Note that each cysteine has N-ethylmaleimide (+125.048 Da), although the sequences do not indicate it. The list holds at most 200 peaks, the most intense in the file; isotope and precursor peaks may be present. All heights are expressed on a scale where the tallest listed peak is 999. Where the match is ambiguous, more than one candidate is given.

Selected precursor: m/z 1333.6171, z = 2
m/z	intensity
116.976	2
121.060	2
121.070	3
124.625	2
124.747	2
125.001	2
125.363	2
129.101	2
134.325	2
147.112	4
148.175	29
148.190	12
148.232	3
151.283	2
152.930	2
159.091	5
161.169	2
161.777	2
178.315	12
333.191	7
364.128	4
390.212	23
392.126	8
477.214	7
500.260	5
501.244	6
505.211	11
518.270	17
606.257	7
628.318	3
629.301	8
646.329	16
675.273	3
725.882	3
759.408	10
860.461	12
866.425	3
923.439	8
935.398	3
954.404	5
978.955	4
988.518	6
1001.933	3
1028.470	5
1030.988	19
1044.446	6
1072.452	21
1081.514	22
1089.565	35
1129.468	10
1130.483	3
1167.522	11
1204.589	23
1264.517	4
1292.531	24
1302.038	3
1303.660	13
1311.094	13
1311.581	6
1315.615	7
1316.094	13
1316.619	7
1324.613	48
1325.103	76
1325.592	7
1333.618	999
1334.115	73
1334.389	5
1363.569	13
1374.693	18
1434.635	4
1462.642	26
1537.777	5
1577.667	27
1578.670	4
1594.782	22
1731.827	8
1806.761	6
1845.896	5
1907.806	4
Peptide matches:
1. CYITSQNHGYAVDTQTLQQGWK [0.99]
Formula: C117H172N32O38S
Calculated monoisotopic mass: 2665.2231 Da
Error: -1.3 ppm
Explained intensity: 87%
Order not shown by the fragments: C1-Y2, S5-Q6
Fragment assignments: 1333.618 [precursor++] | 1334.115 [precursor++ iso1] | 1324.613 [precursor-H2O++] | 1089.565 [y(9)+] | 1577.667 [b(13)+] | 1462.642 [b(12)+] | 1292.531 [b(10)+] | 1204.589 [y(10)+] | 390.212 [y(3)+] | 1594.782 [y(14)+] | 1081.514 [y(19)++] | 1072.452 [b(8)+] | 1030.988 [y(18)++] | 1374.693 [y(12)+] | 518.270 [y(4)+] | 646.329 [y(5)+] | 1363.569 [b(11)+] | 1303.660 [y(11)+] | 860.461 [y(7)+] | 505.211 [b(3)+] | 1167.522 [b(20)++] | 1129.468 [b(9)+] | 759.408 [y(6)+] | 1731.827 [y(15)+] | 923.439 [y(16)++] | 629.301 [y(5)-NH3+] | 392.126 [b(2)+] | 606.257 [b(4)+] | 477.214 [a(3)+] | 333.191 [y(2)+] | 501.244 [y(4)-NH3+] | 988.518 [y(8)+] | 1806.761 [b(15)+] | 1537.777 [y(13)+] | 1845.896 [y(16)+] | 159.091 [immonium W] | 500.260 [y(4)-H2O+] | 954.404 [b(16)++] | 364.128 [a(2)+] | 1578.670 [b(13)+ iso1] | 1907.806 [b(16)+] | 147.112 [y(1)+] | 1434.635 [a(12)+] | 978.955 [y(17)-NH3++] | 866.425 [y(15)++] | 675.273 [b(5)-H2O+] | 935.398 [b(7)+] | 129.101 [y(1)-H2O+]

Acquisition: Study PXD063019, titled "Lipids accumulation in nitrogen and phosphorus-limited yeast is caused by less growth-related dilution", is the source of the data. Species in the dataset: Yarrowia lipolytica and Rhodotorula toruloides. Experimental condition: strain: IFO0880; material: cells; method: label-free data-dependent acquisition, Orbitrap Fusion Lumos. Protease: trypsin. Peptides were fragmented with HCD.